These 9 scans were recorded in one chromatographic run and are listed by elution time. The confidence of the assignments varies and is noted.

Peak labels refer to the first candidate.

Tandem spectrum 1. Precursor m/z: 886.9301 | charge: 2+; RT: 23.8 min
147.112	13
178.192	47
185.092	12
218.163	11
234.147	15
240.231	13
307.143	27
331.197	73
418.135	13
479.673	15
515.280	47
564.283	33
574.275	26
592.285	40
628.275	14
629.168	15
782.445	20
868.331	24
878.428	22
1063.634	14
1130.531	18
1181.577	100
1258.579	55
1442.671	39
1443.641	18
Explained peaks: y1 147.112; y2 234.147; y3 331.197; y5 515.280; y11 1181.577; b7 592.285; b12 1130.531; b13 1258.579; b15 1442.671; b7-18 574.275; parent-17^2 878.428; internal PS 185.092
Ranked matches: {"GVGSGPHPPDTQQPSPSK": 0.90}

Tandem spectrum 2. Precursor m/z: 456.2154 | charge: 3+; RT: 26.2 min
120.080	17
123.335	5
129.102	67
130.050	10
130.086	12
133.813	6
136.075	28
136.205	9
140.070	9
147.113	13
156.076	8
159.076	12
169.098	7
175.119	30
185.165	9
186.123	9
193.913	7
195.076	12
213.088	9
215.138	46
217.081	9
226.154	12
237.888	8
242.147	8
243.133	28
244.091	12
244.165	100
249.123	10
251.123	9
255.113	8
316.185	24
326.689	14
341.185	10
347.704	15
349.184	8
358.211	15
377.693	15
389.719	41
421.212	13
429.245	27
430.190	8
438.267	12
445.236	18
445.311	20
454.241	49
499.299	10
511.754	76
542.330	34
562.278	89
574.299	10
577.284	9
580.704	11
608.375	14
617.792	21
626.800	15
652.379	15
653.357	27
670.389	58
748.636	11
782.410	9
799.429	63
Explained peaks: y1 175.119; y5^2 316.185; y6^2 389.719; y7^2 454.241; y8^2 511.754; y9^2 562.278; y10^2 626.800; b3 244.091; y7-18^2 445.236; y10-18^2 617.792; immonium F 120.080
Ranked matches: {"GGETDEFSNVRR": 0.99}

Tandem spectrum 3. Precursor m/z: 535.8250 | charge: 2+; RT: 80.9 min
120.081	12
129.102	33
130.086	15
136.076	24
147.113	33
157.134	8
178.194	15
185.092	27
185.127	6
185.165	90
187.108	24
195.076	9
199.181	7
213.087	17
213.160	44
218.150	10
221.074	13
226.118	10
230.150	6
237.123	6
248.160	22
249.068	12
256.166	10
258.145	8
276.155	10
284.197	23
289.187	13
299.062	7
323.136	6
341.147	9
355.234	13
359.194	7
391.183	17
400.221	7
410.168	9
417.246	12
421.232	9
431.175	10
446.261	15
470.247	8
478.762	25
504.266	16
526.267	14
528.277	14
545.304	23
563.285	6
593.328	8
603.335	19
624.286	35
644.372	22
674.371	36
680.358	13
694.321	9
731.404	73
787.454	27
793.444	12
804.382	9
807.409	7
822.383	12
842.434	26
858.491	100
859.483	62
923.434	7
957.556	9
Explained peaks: y1 147.113; y2 276.155; y3 391.183; y4 504.266; y5 603.335; y6 674.371; y7 787.454; y8 858.491; y9 957.556; b2 213.160; b3 284.197; y1-18 129.102; y1-17 130.086; y2-18 258.145; y8-17^2 421.232; a2 185.165; internal ALA 256.166; internal VALA 355.234
Ranked matches: {"LVALAVIDEK": 0.99}

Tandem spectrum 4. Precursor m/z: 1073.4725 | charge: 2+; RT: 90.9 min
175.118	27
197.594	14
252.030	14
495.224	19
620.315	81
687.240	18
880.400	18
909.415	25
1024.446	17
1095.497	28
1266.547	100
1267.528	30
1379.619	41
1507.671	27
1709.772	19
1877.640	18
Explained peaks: y1 175.118; y7 909.415; y8 1024.446; y9 1095.497; y11 1266.547; y12 1379.619; y13 1507.671; y15 1709.772; b8 880.400
Ranked matches: {"STFTDSQLGNADMEMTLER": 0.90}

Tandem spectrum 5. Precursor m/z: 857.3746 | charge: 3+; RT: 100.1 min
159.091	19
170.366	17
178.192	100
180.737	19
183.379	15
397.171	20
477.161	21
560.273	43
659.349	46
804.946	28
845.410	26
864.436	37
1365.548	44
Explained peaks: y5 560.273; y6 659.349; y7 845.410; b11 1365.548; immonium W 159.091
Ranked matches: {"[-17.0265]-QQNTC[+57.0215]HQQLEDLC[+57.0215]SWVGQAER": 0.60}

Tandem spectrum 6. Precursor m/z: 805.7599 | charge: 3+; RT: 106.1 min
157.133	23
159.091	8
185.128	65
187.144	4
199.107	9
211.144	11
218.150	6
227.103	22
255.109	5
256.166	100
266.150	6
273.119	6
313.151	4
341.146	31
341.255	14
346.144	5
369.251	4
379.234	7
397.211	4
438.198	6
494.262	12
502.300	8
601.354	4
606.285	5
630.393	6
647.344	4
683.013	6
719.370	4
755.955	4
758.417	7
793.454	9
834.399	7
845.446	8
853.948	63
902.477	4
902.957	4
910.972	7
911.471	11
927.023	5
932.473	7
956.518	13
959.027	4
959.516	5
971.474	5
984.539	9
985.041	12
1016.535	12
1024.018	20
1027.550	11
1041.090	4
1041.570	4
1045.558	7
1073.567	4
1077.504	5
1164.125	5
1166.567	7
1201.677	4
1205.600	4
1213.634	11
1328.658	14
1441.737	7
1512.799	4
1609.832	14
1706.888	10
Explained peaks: y2 218.150; y5 502.300; y6 630.393; y7 793.454; y8 956.518; y9 1027.550; y10 1213.634; y11 1328.658; y12 1441.737; y13 1512.799; y14 1609.832; y15 1706.888; y15^2 853.948; y16^2 910.972; y18^2 1024.018; b2 185.128; b3 256.166; b4 369.251; a2 157.133; a4 341.255; internal PE-28 199.107; internal LP 211.144; internal PE 227.103; internal PPA 266.150; internal PEN 341.146; internal PPAI 379.234; internal PAID 397.211; internal PENP 438.198; internal PPAID 494.262; internal PENPPA 606.285; immonium W 159.091; y16^2 13C 911.471
Ranked matches: {"LAALPENPPAIDWAYYKANVAK": 0.99}

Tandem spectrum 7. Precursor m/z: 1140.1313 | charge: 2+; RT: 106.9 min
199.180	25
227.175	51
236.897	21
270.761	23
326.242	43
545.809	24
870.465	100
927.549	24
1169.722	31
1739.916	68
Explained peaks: y15 1739.916; y15^2 870.465; b2 227.175; b3 326.242; a2 199.180
Ranked matches: {"LLVVDPETDEQLQKLGVQVR": 0.60}

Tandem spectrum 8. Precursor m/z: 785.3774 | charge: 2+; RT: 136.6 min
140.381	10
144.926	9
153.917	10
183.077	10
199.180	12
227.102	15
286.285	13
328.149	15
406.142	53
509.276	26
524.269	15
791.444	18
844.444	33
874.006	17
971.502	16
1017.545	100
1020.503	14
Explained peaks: y7 791.444; y9 1017.545; y9^2 509.276; b3 406.142; internal PE 227.102; internal PET 328.149
Ranked matches: {"[-17.0265]-QYMFPETLTISEK": 0.90}

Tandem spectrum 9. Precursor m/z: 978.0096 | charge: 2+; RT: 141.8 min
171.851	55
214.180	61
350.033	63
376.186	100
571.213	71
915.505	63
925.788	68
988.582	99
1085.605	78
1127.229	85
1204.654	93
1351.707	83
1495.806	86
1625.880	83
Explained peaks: y8 988.582; y10 1204.654; y11 1351.707; b3 376.186
Ranked matches: {"FIDVEFSEPTIILFER": 0.90}

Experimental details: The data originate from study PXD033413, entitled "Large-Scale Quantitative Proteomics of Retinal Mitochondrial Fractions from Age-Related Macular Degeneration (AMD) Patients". The sample was taken from Homo sapiens. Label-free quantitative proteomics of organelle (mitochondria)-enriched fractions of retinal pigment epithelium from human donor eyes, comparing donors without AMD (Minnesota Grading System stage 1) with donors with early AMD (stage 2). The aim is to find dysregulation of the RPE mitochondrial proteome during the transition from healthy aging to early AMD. For digestion, trypsin was used. The measurements were made on Orbitrap Fusion Lumos.